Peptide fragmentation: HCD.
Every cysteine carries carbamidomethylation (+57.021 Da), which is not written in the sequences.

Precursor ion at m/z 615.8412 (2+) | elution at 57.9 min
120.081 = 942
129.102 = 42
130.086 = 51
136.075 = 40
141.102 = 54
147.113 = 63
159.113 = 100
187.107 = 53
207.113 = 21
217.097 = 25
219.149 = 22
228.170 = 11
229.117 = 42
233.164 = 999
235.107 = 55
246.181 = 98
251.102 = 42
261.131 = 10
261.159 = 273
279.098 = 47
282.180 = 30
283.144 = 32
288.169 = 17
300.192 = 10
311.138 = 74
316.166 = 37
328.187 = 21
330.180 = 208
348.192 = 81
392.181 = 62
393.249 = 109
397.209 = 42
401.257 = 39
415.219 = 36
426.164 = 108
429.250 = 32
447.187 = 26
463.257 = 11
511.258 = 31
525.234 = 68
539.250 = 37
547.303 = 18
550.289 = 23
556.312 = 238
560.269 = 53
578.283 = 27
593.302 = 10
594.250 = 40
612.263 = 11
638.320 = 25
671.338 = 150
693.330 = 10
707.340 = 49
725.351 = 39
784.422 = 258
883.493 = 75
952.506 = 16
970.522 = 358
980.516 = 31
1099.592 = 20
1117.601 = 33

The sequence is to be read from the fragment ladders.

The precursor ion (m/z 615.8412, charge 2+) has a neutral mass of 1229.668 Da.

The y ladder begins at 19.018 (water plus a proton) and is read from the C-terminus:
y1 147.113: +128.095 = K
y2 246.181: +99.068 = V
y3 393.249: +147.068 = F
y4 556.312: +163.063 = Y
y5 671.338: +115.026 = D
y6 784.422: +113.084 = L/I
y7 883.493: +99.071 = V
y8 970.522: +87.029 = S
y9 1117.601: +147.079 = F
From the last y ion to the whole peptide (MH+): 113.07 = L/I

The b series is read from the N-terminus and starts from a proton (1.007):
b2 261.159: +260.152 = a mass that would fit F + L/I
b3 348.192: +87.033 = S

matched_peptide = LFSVIDYFVK; calculated_mass = 1229.670 Da. The mass differences alone cannot distinguish L from I.

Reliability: high, 99%
Assigned peaks: {"imm. F": 120.081, "y1-H2O": 129.102, "y1-NH3": 130.086, "imm. Y": 136.075, "y1": 147.113, "internal-SV-CO": 159.113, "internal-SV": 187.107, "internal-FS-CO": 207.113, "internal-FS-H2O": 217.097, "y2-H2O": 228.170, "internal-ID": 229.117, "a2": 233.164, "internal-FS": 235.107, "y2": 246.181, "internal-DY-CO": 251.102, "b2": 261.159, "internal-DY": 279.098, "internal-SVI-H2O": 282.180, "internal-YF-CO": 283.144, "internal-SVI": 300.192, "internal-YF": 311.138, "internal-VID": 328.187, "b3-H2O": 330.180, "b3": 348.192, "internal-IDY": 392.181, "y3": 393.249, "internal-SVID": 415.219, "internal-DYF": 426.164, "b4-H2O": 429.250, "internal-DYFV": 525.234, "internal-IDYF": 539.250, "y9-H2O++": 550.289, "y4": 556.312, "y5": 671.338, "y6": 784.422, "y7": 883.493, "y8-H2O": 952.506, "y8": 970.522, "y9": 1117.601}